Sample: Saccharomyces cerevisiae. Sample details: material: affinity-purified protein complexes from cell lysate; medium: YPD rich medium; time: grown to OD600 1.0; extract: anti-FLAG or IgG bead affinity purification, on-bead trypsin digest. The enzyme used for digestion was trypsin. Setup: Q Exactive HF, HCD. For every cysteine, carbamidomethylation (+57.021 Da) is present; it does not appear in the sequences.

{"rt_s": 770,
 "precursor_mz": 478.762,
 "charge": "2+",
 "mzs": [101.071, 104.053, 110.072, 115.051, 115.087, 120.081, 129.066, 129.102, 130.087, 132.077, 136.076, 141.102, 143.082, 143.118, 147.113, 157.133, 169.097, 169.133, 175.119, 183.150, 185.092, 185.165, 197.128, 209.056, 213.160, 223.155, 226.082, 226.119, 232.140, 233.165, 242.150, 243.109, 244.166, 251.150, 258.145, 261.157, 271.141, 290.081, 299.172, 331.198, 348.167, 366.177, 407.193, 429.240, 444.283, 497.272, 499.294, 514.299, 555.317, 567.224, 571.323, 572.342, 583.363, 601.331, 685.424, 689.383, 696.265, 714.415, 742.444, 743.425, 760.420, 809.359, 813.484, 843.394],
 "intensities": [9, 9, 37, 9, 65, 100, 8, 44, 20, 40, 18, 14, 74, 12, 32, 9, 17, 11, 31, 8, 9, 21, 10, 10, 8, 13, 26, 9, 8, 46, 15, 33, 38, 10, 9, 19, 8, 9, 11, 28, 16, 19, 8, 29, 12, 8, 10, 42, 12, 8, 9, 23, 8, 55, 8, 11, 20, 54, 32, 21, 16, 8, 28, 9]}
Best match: NQLSPLER
Estimated probability: 98%
Competing matches: none in contention
Calculated mass: 955.5087 Da | Share of listed intensity explained: 19% | Bond coverage: 4 of 7 | From protein: 1,3-beta-glucan synthase component FKS1 (FKS1, P38631) | Location: 294-301 | Protein's organism: Saccharomyces cerevisiae | Observed mass: 955.509 Da
Peak assignments:
101.071 → Q immonium
175.119 → y1
226.082 → b2-17
243.109 → b2
497.272 → y4-17
514.299 → y4
601.331 → y5
714.415 → y6